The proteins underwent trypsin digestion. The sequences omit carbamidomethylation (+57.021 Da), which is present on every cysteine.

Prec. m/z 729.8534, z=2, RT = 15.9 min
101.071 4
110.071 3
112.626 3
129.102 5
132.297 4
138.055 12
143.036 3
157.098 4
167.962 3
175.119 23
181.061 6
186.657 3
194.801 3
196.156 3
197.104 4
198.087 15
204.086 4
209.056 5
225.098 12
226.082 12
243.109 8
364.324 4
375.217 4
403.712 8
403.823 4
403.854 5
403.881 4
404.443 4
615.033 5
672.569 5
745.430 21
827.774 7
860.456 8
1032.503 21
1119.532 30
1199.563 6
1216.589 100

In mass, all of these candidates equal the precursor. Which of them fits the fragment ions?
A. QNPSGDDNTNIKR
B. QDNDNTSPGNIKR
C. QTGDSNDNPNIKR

Candidate A, QNPSGDDNTNIKR. The b and y ions that match come to 7 for A, 1 for B and 1 for C.

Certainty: 99%
Interpreted peaks:
175.119 y1
745.430 y6
860.456 y7
1032.503 y9
1119.532 y10
1216.589 y11
243.109 b2
1199.563 y11-NH3
225.098 b2-H2O
226.082 b2-NH3
101.071 a1